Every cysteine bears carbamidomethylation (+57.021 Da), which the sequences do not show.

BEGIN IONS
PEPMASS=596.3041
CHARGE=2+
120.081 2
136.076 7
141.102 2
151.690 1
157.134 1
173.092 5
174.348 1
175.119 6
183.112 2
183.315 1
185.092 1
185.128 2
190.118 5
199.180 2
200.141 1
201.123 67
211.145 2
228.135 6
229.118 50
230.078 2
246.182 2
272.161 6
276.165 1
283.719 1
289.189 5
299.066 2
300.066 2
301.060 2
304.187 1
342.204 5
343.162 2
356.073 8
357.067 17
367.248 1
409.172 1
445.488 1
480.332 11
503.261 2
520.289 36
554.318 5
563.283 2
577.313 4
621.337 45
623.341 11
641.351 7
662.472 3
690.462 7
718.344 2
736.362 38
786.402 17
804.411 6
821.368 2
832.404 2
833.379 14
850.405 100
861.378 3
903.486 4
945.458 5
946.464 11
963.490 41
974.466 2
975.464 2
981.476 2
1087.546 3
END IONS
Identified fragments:
y1 +R 175.12
y2 +T 276.17
y4 +PF 520.29
y5 +T 621.34
y6 +D 736.36
y7 +N 850.41
y8 +I 963.49
b2 +DL 229.12
b3 +I 342.20
y4-NH3 503.26
y7-NH3 833.38
y8-NH3 946.46
a2 201.12
int IN-CO 200.14
int IN 228.14
int ND 230.08
int IND 343.16
imm(F) 120.08
First choice: DLINDTPFTR
Confidence: 99%
Modifications: none; Mass error: +0.4 ppm; Bonds covered: 7 of 9; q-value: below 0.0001; Organism: Spodoptera frugiperda; Precursor neutral mass: 1190.594 Da

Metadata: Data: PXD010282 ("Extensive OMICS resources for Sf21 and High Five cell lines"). Species listed for the study: Spodoptera frugiperda and Trichoplusia ni. Recorded for this sample: strain: High Five; material: cells; extract: tryptic peptides, high pH reversed-phase prefractionated; method: MaxQuant Andromeda peak list, HCD FTMS. Cleaved with trypsin. Processing: isotope clusters collapsed and converted to charge 1; other peaks left as measured.